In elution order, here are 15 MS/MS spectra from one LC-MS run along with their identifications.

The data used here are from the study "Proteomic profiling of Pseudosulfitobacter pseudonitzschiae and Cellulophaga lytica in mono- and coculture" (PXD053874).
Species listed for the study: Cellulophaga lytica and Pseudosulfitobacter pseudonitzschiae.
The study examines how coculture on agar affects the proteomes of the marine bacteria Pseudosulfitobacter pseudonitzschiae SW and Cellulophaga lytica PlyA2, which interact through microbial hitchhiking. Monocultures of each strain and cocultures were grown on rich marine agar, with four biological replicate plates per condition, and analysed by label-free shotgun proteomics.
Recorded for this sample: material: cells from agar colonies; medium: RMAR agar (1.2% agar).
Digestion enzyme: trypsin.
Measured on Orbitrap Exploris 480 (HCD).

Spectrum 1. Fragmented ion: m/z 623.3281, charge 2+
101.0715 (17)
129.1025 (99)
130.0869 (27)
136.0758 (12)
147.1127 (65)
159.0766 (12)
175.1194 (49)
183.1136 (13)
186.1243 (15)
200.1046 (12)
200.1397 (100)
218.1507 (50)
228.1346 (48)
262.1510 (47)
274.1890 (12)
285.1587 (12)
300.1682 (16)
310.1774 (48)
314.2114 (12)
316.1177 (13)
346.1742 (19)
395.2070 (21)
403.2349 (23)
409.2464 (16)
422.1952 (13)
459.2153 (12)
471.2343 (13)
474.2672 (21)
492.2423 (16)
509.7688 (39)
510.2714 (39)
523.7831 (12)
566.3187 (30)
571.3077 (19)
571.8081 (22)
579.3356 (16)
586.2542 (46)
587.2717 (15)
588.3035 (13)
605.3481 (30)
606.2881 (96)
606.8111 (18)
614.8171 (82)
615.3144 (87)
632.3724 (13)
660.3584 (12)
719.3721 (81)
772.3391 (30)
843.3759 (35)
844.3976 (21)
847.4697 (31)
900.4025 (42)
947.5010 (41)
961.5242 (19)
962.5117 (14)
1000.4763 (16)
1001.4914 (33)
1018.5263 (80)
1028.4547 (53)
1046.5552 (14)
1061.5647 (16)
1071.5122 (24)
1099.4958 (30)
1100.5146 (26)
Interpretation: NLGNKINTESR
Confidence: strong
PTMs: none
Peak labels:
a2+ 200.1397
y5+ 606.2881
precursor-NH3++ 13C 615.3144
precursor-NH3++ 614.8171
y6+ 719.3721
y9+ 1018.5263
y1+ 175.1194
b2+ 228.1346
y2+ 262.1510
b5-NH3+ 510.2714
y9++ 509.7688
y9-NH3+ 1001.4914
y7+ 847.4697
y10++ 566.3187
y8+ 961.5242
int. GNK 300.1682
y4+ 492.2423
b3+ 285.1587
Probably co-isolated: AQRDDWAGQAK (2+), giving y1+ 147.1127, b2+ 200.1046, y2+ 218.1507, y4+ 403.2349, b4+ 471.2343, y5+ 474.2672, b6+ 772.3391, b7+ 843.3759, b8+ 900.4025, b9+ 1028.4547, b10+ 1099.4958

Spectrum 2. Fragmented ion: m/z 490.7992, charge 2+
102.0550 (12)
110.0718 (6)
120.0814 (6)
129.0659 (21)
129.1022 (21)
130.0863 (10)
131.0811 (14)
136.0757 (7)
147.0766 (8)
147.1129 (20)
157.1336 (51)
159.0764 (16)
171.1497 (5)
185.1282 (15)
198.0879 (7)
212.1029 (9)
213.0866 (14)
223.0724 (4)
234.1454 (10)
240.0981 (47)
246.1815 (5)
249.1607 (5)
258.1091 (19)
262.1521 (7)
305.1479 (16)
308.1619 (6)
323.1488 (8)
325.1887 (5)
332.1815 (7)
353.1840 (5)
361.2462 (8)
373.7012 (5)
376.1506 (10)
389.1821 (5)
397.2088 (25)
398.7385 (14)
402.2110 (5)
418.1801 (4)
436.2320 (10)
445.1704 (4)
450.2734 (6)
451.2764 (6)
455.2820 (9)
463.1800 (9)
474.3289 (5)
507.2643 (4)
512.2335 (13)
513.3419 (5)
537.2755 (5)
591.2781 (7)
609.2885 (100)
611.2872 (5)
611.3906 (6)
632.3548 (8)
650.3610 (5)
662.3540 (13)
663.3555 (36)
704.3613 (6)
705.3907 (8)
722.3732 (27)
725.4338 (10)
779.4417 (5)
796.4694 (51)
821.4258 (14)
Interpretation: AIANHITLK
Confidence: very strong
PTMs: none
Peak labels:
y7+ 796.4694
a2+ 157.1336
y1-H2O+ 129.1022
y1+ 147.1129
b2+ 185.1282
y7++ 398.7385
y6+ 725.4338
int. IANH 436.2320
y1-NH3+ 130.0863
y8++ 455.2820
y3+ 361.2462
int. ANH 323.1488
y5+ 611.3906
H immonium 110.0718
b4-NH3+ 353.1840
y7-NH3+ 779.4417
y4+ 474.3289
b5+ 507.2643
Probably co-isolated: EQLPDYSK (2+), giving y2+ 234.1454, b2+ 258.1091, y3+ 397.2088, y4+ 512.2335, y5+ 609.2885, y6+ 722.3732

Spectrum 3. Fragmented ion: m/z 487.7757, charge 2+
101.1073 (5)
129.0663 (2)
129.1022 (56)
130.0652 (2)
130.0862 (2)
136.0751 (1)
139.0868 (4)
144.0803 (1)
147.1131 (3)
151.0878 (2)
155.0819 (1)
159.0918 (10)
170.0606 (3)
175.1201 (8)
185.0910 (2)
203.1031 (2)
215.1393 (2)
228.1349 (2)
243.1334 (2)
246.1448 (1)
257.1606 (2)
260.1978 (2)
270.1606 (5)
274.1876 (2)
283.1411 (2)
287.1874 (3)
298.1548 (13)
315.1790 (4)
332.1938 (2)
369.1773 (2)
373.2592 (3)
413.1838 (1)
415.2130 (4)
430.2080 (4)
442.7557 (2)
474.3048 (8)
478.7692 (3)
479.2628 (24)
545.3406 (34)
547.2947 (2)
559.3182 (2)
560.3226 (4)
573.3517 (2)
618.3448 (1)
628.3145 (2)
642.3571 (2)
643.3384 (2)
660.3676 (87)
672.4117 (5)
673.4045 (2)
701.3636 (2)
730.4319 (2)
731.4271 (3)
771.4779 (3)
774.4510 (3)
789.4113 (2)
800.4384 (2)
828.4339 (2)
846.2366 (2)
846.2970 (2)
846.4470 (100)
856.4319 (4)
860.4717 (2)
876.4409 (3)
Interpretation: KWDATVVR
Confidence: very strong
PTMs: none
Peak labels:
y7+ 846.4470
y6+ 660.3676
y5+ 545.3406
precursor-NH3++ 479.2628
b2-NH3+ 298.1548
W immonium 159.0918
y4+ 474.3048
y1+ 175.1201
a1+ 101.1073
y7-NH3++ 415.2130
b2+ 315.1790
b3+ 430.2080
a2+ 287.1874
precursor-H2O++ 478.7692
y3+ 373.2592
y6-H2O+ 642.3571
y7-H2O+ 828.4339
y2+ 274.1876
b6+ 701.3636
y6-NH3+ 643.3384
b7+ 800.4384
y2-NH3+ 257.1606
b3-NH3+ 413.1838

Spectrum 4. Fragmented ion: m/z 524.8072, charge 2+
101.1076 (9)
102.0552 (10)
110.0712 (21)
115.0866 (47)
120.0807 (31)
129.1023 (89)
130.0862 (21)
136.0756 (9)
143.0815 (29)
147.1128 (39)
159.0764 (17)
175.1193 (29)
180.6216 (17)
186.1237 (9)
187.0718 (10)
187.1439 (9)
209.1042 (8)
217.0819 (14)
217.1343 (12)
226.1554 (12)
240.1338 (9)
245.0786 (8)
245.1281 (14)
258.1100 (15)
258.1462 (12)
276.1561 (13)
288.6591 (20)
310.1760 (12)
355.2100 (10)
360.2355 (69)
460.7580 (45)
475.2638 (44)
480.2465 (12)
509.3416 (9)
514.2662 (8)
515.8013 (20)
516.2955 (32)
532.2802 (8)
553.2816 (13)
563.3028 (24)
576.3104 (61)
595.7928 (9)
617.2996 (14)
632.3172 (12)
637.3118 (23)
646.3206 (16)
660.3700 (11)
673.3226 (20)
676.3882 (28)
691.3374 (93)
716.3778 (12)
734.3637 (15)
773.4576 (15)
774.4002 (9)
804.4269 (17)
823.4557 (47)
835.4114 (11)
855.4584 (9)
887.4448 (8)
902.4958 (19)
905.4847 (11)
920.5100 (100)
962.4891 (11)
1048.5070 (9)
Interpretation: KPFISSIEK
Confidence: very strong
PTMs: none
Peak labels:
y8+ 920.5100
y1-H2O+ 129.1023
y7+ 823.4557
y8++ 460.7580
y1+ 147.1128
precursor-NH3++ 516.2955
F immonium 120.0807
y6+ 676.3882
y5+ 563.3028
y1-NH3+ 130.0862
precursor-H2O++ 515.8013
b8+ 902.4958
b7+ 773.4576
y2+ 276.1561
y2-H2O+ 258.1462
b2+ 226.1554
b6+ 660.3700
b3-H2O+ 355.2100
E immonium 102.0552
a1+ 101.1076
int. PFISS 532.2802

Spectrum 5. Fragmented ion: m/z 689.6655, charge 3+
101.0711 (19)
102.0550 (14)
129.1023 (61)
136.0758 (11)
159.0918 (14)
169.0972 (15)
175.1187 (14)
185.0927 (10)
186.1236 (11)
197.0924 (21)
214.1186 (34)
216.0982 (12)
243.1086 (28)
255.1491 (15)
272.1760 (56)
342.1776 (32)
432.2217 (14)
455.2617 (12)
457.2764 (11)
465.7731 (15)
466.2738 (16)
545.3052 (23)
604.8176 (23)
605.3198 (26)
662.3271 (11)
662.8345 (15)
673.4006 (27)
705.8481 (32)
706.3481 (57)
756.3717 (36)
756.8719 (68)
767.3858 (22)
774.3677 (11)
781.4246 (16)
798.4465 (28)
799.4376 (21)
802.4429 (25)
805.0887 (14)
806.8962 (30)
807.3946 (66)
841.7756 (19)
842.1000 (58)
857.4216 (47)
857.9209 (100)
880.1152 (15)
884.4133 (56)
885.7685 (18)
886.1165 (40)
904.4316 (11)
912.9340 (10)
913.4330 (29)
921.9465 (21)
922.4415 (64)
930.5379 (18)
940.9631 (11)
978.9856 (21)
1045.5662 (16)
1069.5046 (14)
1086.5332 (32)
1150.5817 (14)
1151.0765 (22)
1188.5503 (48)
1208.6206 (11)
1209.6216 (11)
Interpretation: WIGYGSSKPVADNTTEEGR
Confidence: strong
PTMs: none
Peak labels:
a2+ 272.1760
y17++ 884.4133
y11+ 1188.5503
E immonium 102.0550
y1+ 175.1187
W immonium 159.0918
y15++ 774.3677
y18++ 940.9631
Y immonium 136.0758

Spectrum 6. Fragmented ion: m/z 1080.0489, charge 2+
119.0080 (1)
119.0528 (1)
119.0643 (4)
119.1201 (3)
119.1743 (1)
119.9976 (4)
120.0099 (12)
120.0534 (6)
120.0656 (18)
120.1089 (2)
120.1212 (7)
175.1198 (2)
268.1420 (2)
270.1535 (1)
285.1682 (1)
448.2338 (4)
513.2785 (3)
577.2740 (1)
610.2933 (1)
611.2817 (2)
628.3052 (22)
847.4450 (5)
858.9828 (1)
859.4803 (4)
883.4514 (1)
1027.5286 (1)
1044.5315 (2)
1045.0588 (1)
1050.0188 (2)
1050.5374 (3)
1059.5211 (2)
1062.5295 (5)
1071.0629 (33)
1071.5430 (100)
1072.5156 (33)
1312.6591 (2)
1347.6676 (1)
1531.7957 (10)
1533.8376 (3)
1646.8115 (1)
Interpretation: QRVEDALASGGVEAAKEVC[+71.0371]R
Confidence: strong
Peak labels:
precursor-NH3++ 1071.5430
precursor-H2O++ 1071.0629
b5+ 628.3052
y15+ 1531.7957
y7+ 847.4450
y3+ 448.2338
b4+ 513.2785
y1+ 175.1198
b5-NH3+ 611.2817
b13+ 1312.6591
b2-NH3+ 268.1420
y13+ 1347.6676
b5-H2O+ 610.2933
y4+ 577.2740
b10+ 1027.5286
b2+ 285.1682
y16+ 1646.8115
b8+ 883.4514

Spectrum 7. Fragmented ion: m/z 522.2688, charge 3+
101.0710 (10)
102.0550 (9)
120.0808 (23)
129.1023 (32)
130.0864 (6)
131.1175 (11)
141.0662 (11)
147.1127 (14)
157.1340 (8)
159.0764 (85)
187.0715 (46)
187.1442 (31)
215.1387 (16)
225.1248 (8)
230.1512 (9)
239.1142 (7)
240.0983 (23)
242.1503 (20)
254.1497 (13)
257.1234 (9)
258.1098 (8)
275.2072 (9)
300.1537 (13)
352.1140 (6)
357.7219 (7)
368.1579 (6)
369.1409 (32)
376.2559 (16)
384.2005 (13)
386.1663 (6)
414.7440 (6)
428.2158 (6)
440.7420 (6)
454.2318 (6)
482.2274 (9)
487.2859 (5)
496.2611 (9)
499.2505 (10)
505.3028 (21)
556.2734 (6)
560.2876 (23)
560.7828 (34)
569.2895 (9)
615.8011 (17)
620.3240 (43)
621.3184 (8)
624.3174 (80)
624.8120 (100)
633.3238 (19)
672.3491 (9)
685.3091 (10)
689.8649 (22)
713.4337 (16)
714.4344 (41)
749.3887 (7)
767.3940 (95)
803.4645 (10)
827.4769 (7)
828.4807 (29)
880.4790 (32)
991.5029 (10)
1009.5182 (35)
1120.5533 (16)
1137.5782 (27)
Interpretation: DAIQQEIFDETKK
Confidence: very strong
PTMs: none
Peak labels:
y10-NH3++ 624.8120
y6+ 767.3940
a2+ 159.0764
y10-H2O++ 624.3174
b2+ 187.0715
y5+ 620.3240
y8+ 1009.5182
y9-NH3++ 560.7828
y1-H2O+ 129.1023
y7+ 880.4790
y9+ 1137.5782
F immonium 120.0808
y9-H2O++ 560.2876
int. QE-H2O 240.0983
y11++ 689.8649
y4+ 505.3028
int. IQ 242.1503
y10++ 633.3238
y9-NH3+ 1120.5533
y3+ 376.2559
y1+ 147.1127
y6++ 384.2005
b3+ 300.1537
Q immonium 101.0710
y8-H2O+ 991.5029
int. IQQE 499.2505
b6+ 685.3091
y2+ 275.2072
E immonium 102.0550
int. TK 230.1512
int. QQ 257.1234
y8-H2O++ 496.2611
y9++ 569.2895
int. QE 258.1098
y6-H2O+ 749.3887
int. QQE 386.1663
b5+ 556.2734
y7++ 440.7420
y1-NH3+ 130.0864
int. QQE-H2O 368.1579
b4+ 428.2158
y4-H2O+ 487.2859

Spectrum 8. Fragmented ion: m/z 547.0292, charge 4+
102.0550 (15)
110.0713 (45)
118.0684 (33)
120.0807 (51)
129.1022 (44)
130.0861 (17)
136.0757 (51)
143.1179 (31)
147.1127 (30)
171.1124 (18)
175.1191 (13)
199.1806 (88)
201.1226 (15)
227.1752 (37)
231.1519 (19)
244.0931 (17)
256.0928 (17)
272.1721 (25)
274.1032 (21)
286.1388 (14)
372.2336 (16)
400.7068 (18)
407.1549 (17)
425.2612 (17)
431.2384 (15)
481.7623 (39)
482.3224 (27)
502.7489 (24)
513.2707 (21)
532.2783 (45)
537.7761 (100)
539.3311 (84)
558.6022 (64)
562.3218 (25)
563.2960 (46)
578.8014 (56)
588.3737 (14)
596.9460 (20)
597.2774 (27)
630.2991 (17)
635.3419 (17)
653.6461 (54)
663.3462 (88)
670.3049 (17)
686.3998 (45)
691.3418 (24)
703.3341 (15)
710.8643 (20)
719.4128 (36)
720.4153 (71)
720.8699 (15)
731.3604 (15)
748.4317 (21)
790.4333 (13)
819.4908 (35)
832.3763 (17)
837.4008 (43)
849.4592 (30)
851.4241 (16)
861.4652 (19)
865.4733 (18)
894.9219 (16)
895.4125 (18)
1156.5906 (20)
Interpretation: QFKDLEGEIYTAEVHHIR
Confidence: strong
PTMs: none
Peak labels:
F immonium 120.0807
Y immonium 136.0757
y9++ 563.2960
H immonium 110.0713
y8++ 481.7623
y4+ 562.3218
y7+ 861.4652
y3+ 425.2612
y7++ 431.2384
E immonium 102.0550
y6+ 790.4333
y1+ 175.1191

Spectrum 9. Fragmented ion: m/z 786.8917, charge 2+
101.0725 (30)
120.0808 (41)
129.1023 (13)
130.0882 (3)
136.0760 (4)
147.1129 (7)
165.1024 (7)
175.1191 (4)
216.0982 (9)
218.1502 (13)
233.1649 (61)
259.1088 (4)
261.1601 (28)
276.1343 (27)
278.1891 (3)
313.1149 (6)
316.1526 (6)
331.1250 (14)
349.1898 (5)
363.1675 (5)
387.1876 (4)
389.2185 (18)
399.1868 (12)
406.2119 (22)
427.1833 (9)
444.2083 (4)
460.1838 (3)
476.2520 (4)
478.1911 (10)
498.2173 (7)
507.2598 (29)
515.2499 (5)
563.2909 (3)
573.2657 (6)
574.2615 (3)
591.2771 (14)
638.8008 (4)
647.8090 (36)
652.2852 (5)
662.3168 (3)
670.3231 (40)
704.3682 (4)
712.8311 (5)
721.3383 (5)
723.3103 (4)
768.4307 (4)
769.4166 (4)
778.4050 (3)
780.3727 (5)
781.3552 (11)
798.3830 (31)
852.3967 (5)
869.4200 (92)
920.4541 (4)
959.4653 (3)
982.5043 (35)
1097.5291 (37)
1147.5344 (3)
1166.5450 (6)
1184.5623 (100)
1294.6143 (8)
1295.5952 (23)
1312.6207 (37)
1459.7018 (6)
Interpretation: IFQSDIAQYTGMAK
Confidence: very strong
PTMs: none
Peak labels:
y11+ 1184.5623
y8+ 869.4200
a2+ 233.1649
F immonium 120.0808
y6+ 670.3231
y10+ 1097.5291
y12+ 1312.6207
y12-H2O++ 647.8090
y9+ 982.5043
y7+ 798.3830
Q immonium 101.0725
y5+ 507.2598
b2+ 261.1601
int. FQ 276.1343
y12-NH3+ 1295.5952
y4+ 406.2119
b3+ 389.2185
b5+ 591.2771
int. QSD 331.1250
y1-H2O+ 129.1023
y2+ 218.1502
y7-NH3+ 781.3552
int. FQSD 478.1911
int. QS 216.0982
y12-H2O+ 1294.6143
y1+ 147.1129
b5-H2O+ 573.2657
y11-H2O+ 1166.5450
int. SDI 316.1526
int. QSD-H2O 313.1149
y13+ 1459.7018
y7-H2O+ 780.3727
y8-NH3+ 852.3967
y3+ 349.1898
y13-H2O++ 721.3383
int. FQS 363.1675
b4+ 476.2520
Y immonium 136.0760
int. QSDI 444.2083
int. SDIA 387.1876
b6+ 704.3682
y1-NH3+ 130.0882

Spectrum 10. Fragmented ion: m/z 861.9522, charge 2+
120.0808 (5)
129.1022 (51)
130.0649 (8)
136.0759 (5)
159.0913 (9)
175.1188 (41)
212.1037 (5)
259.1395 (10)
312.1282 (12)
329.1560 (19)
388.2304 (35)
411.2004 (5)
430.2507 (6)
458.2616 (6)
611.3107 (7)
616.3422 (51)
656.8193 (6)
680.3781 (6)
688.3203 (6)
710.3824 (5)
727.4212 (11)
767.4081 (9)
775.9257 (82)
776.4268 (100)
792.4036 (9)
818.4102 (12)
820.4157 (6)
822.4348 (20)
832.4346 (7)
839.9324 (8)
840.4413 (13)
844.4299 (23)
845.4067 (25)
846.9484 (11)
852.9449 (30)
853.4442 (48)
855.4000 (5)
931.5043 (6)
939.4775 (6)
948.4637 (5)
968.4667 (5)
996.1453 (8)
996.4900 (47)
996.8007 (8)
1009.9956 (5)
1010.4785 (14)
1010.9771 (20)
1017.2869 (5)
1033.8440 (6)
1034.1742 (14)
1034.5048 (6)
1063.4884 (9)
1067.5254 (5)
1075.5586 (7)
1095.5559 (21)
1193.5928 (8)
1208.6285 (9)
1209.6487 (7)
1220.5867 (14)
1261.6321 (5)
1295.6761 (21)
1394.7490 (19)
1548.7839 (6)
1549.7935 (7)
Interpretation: GDRVSLVGFGSWSVTR
Confidence: very strong
PTMs: none
Peak labels:
y14++ 13C 776.4268
y14++ 775.9257
precursor-NH3++ 853.4442
y9+ 996.4900
y1+ 175.1188
precursor-H2O++ 852.9449
y12+ 1295.6761
y10+ 1095.5559
b3+ 329.1560
y13+ 1394.7490
b3-NH3+ 312.1282
b7+ 727.4212
y2-NH3+ 259.1395
W immonium 159.0913
y7+ 792.4036
y11+ 1208.6285
b8-NH3+ 767.4081
b11+ 1075.5586
b15+ 13C 1549.7935
b6-NH3+ 611.3107
b15+ 1548.7839
b9+ 931.5043
y8+ 939.4775
F immonium 120.0808
b7-NH3+ 710.3824
b12+ 1261.6321
b4-NH3+ 411.2004

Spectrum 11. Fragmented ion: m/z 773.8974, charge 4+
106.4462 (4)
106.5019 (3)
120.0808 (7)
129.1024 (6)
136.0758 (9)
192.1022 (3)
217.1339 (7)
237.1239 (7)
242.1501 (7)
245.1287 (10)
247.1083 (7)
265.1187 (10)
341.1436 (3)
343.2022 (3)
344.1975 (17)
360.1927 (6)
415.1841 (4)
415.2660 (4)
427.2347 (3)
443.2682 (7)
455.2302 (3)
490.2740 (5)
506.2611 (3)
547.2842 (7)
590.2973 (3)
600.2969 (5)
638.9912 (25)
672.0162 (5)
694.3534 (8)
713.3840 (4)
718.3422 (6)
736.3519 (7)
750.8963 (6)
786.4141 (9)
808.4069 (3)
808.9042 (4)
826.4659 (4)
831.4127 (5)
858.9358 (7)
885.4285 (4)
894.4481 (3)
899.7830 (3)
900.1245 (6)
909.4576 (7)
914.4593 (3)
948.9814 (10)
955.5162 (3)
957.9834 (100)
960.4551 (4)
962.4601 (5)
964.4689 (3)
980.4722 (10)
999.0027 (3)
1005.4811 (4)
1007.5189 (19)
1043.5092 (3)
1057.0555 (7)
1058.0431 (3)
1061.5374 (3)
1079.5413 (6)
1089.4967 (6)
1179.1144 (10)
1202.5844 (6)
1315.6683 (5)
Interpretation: YTIQTEPFVVPTTDGKLIEEHFGGATNK
Confidence: very strong
PTMs: none
Peak labels:
y18++ 957.9834
y18+++ 638.9912
y19++ 1007.5189
y3-H2O+ 344.1975
y22++ 1179.1144
y18-H2O++ 948.9814
b8+ 980.4722
b2+ 265.1187
int. PF 245.1287
y22+++ 786.4141
Y immonium 136.0758
y7+ 694.3534
y20++ 1057.0555
int. PFVV 443.2682
b6+ 736.3519
y16++ 858.9358
y6+ 547.2842
a2+ 237.1239
b2-H2O+ 247.1083
F immonium 120.0808
int. IQ 242.1501
int. PF-CO 217.1339
y17++ 909.4576
y1-H2O+ 129.1024
b3-H2O+ 360.1927
b9+ 1079.5413
y14++ 750.8963
y10+ 1089.4967
y11+ 1202.5844
b6-H2O+ 718.3422
int. PTTDGK 600.2969
y12+ 1315.6683
y19+++ 672.0162
b8-H2O+ 962.4601
y8+ 831.4127
int. PTTD 415.1841
y13-H2O++ 713.3840
y9+ 960.4551
y15++ 13C 808.9042
b4+ 506.2611
b9-H2O+ 1061.5374
y19-NH3++ 999.0027
y15++ 808.4069

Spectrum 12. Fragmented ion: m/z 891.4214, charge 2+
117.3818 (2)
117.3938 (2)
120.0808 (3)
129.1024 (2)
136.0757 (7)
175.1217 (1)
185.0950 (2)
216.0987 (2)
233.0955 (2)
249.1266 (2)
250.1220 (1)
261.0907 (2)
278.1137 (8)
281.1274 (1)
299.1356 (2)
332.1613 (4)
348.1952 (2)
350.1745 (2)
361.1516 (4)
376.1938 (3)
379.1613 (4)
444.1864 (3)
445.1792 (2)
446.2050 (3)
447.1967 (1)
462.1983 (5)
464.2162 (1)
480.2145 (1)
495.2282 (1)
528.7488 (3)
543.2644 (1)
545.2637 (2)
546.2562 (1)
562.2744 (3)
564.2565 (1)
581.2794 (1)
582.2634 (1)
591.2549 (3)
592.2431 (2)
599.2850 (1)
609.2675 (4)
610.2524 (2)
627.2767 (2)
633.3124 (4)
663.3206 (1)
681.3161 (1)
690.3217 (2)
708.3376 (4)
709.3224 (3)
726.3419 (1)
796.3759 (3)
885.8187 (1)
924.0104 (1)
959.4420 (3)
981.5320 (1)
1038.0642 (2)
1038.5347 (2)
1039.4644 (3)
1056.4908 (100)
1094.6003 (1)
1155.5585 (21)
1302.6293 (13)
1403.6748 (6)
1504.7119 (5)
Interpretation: YNTTFVPYYAWSNR
Confidence: very strong
PTMs: none
Peak labels:
y8+ 1056.4908
y9+ 1155.5585
y10+ 1302.6293
b2+ 278.1137
Y immonium 136.0757
y11+ 1403.6748
y12+ 1504.7119
b4-H2O+ 462.1983
b3+ 379.1613
b5-H2O+ 609.2675
b6-H2O+ 708.3376
b3-H2O+ 361.1516
y5+ 633.3124
y4+ 562.2744
y6+ 796.3759
y8-NH3+ 1039.4644
y3+ 376.1938
y8++ 528.7488
y7+ 959.4420
F immonium 120.0808
b6-NH3+ 709.3224
b2-NH3+ 261.0907
int. NT 216.0987
b5-NH3+ 610.2524
b5+ 627.2767
b6+ 726.3419
y1+ 175.1217
int. NTTF 464.2162
a5+ 599.2850
a2+ 250.1220
b4+ 480.2145

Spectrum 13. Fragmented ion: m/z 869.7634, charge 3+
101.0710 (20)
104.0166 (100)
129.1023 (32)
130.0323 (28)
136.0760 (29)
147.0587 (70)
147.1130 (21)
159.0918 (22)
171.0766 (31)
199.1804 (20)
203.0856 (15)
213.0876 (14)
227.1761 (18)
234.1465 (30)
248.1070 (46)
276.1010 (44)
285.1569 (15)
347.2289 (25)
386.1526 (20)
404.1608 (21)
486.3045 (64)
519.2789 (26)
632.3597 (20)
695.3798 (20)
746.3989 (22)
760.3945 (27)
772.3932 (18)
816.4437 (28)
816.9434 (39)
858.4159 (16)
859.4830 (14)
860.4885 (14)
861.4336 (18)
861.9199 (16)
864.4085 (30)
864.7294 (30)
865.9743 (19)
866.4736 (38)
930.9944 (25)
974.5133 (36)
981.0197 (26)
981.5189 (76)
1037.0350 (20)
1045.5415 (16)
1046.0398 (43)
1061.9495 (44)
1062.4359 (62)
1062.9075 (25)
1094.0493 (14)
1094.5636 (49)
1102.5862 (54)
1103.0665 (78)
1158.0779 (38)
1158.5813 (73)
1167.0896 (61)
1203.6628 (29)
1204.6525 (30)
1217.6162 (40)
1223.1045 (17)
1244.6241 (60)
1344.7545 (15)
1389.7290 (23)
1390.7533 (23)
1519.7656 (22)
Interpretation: C[+71.0371]TQNETEVLEWTKDLNLGDLSK
Confidence: strong
Peak labels:
y20-NH3++ 13C 1158.5813
a1+ 147.0587
a2+ 248.1070
b2+ 276.1010
y14++ 13C 816.9434
y20-NH3++ 1158.0779
y15++ 13C 866.4736
y9+ 974.5133
y1-H2O+ 129.1023
y2+ 234.1465
y11+ 1203.6628
y14++ 816.4437
y5+ 519.2789
y17++ 981.0197
y3+ 347.2289
y12+ 1389.7290
y7+ 746.3989
W immonium 159.0918
b3+ 404.1608
y1+ 147.1130
Q immonium 101.0710
y6+ 632.3597
y18-NH3++ 1037.0350
b3-H2O+ 386.1526
y12++ 695.3798
y15++ 865.9743
y18++ 1045.5415
int. NLG 285.1569
y19-NH3++ 1094.0493
y8+ 13C 860.4885
y8+ 859.4830

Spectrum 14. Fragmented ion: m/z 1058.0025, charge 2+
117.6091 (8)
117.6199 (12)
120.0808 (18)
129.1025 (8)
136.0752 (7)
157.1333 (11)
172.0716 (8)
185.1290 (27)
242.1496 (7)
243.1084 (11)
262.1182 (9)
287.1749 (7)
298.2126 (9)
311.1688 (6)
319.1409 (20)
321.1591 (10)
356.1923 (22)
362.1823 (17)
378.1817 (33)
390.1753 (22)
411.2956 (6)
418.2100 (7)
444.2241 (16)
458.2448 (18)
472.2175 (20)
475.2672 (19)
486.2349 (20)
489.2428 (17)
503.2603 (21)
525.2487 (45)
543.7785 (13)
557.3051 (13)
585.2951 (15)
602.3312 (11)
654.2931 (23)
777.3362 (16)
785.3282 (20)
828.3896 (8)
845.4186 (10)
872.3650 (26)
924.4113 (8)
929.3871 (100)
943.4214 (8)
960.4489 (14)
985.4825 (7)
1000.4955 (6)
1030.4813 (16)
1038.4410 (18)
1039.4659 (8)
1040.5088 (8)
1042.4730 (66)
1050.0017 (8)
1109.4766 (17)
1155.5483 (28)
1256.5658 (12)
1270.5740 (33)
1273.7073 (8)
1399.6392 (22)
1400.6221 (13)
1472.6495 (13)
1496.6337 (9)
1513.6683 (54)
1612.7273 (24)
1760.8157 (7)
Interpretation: IAGNFVNEDILGSMEFGC[+71.0371]K
Confidence: strong
Peak labels:
y8+ 929.3871
y9+ 1042.4730
y13+ 1513.6683
y4+ 525.2487
y11+ 1270.5740
y3+ 378.1817
y10+ 1155.5483
b2+ 185.1290
y7+ 872.3650
y14+ 1612.7273
y5+ 654.2931
int. AGNF 390.1753
b4+ 356.1923
y12+ 1399.6392
b5+ 503.2603
int. GNF 319.1409
y6+ 785.3282
b5-NH3+ 486.2349
a5+ 475.2672
F immonium 120.0808
b6-NH3+ 585.2951
b9+ 960.4489
a2+ 157.1333
int. AGN 243.1084
b6+ 602.3312
y2+ 321.1591
b8+ 845.4186
y13-NH3+ 1496.6337
int. NF 262.1182
b8-NH3+ 828.3896
y1-H2O+ 129.1025
b9-NH3+ 943.4214
int. GN 172.0716
b3+ 242.1496
int. GNFV 418.2100

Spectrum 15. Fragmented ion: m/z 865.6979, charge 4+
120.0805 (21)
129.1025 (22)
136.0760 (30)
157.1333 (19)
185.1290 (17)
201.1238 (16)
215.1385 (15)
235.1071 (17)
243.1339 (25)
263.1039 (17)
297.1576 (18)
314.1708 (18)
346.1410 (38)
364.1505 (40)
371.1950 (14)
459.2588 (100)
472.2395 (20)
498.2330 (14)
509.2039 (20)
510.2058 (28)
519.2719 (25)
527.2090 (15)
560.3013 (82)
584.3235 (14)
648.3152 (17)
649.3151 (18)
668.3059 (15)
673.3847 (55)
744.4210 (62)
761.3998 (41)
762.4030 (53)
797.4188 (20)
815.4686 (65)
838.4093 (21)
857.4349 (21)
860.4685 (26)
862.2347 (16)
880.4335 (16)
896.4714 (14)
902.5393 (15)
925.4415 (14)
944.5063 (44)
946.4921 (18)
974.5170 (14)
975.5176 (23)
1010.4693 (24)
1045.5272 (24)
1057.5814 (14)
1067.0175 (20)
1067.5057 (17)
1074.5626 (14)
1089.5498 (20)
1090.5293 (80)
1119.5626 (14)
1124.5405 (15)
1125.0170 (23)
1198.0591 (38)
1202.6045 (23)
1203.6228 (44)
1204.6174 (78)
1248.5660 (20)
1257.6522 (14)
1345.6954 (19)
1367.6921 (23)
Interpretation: LAEGTPVEVATSIDTDFKMTPAQLEAAITPNTK
Confidence: strong
PTMs: none
Peak labels:
y4+ 459.2588
y5+ 560.3013
y8+ 815.4686
y7+ 744.4210
y6+ 673.3847
y9+ 944.5063
y1-H2O+ 129.1025
F immonium 120.0805
b8+ 797.4188
b5+ 472.2395
a2+ 157.1333
b3+ 314.1708
int. PAQ 297.1576
b2+ 185.1290
b4+ 371.1950
y10+ 1057.5814
y11-H2O++ 584.3235
b9+ 896.4714
Probably co-isolated: DFTYIDNVIEMNVR (2+), giving b2+ 263.1039, b3+ 364.1505, y4+ 519.2719, y5+ 648.3152, y6+ 761.3998, y7+ 860.4685